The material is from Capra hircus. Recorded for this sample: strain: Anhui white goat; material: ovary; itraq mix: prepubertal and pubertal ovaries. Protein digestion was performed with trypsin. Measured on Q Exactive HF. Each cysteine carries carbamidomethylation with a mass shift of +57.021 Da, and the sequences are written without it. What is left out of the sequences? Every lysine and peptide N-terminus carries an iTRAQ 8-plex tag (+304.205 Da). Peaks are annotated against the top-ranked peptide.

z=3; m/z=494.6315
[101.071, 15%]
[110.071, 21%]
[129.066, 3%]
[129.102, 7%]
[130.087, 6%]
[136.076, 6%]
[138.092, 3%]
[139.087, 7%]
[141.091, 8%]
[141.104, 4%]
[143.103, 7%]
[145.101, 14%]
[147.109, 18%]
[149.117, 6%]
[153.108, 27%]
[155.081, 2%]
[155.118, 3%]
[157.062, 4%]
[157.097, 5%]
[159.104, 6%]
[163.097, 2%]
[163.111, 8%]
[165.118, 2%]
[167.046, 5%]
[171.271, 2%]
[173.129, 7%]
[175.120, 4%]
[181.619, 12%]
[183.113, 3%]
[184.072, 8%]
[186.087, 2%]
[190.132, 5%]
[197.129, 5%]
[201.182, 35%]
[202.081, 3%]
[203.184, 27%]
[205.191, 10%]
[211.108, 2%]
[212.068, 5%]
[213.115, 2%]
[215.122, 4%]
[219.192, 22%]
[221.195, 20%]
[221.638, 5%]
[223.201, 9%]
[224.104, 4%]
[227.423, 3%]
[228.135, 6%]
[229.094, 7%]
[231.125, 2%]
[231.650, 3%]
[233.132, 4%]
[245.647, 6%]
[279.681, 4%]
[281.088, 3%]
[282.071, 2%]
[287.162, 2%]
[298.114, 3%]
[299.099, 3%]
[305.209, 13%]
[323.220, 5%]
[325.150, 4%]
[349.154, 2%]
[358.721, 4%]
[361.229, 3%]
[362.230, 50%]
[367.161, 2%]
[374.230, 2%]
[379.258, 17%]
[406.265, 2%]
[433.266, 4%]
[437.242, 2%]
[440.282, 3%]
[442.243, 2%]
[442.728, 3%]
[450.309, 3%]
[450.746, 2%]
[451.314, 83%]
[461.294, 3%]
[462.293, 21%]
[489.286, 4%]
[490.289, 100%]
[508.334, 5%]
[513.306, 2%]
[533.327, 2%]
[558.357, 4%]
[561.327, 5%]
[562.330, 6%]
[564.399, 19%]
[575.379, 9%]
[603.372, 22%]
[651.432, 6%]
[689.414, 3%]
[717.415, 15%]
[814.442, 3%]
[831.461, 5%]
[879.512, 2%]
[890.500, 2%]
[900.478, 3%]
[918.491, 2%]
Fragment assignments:
* 451.314 = y1
* 564.399 = y2
* 651.432 = y3
* 879.512 = y5
* 362.230 = b1
* 490.289 = b2
* 603.372 = b3
* 717.415 = b4
* 831.461 = b5
* 918.491 = b6
* 374.230 = y4-H2O^2+
* 814.442 = b5-NH3
* 900.478 = b6-H2O
* 462.293 = a2
* 575.379 = a3
* 890.500 = a6
* 101.071 = imm Q
* 305.209 = cleaved tag
Peptide matches:
- GQINNSIK: secure
Mods: only the fixed ones; Molecular formula: C50[13C]14H112N18[15N]2O19; Monoisotopic mass: 1480.8823 Da; Intensity explained: 42%; Cleavages seen: 7 of 7; Residues the ladder does not order: none